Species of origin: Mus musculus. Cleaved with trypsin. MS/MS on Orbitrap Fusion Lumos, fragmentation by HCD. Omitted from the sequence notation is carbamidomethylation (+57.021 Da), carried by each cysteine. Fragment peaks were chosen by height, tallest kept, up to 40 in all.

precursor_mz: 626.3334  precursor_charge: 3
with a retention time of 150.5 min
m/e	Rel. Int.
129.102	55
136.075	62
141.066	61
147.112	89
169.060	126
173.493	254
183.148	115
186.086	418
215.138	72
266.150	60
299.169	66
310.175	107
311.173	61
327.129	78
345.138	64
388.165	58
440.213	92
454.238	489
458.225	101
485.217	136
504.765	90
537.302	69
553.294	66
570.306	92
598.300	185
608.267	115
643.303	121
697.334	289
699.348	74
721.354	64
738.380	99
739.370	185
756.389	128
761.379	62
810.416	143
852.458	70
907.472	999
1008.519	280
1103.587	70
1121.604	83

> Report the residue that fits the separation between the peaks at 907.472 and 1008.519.
Here the gap is 101.047, a match for threonine (T) with its residue mass of 101.048.

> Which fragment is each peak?
y1-H2O	129.10
Imm-Y	136.08
y1	147.11
b2-NH3	169.06
b2	186.09
int. LT	215.14
b3	299.17
y2	310.18
int. GGTE	345.14
int. LCN	388.17
y7++	454.24
int. PLCN	485.22
y8++	504.77
y4	537.30
int. PLCNI	598.30
b7	643.30
y5	697.33
b8-H2O	738.38
b8-NH3	739.37
b8	756.39
y6	810.42
b9-NH3	852.46
y7	907.47
y8	1008.52
y9-H2O	1103.59
y9	1121.60

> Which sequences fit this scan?
  ANLGGTEILTPLCNIYK	very strong, 99%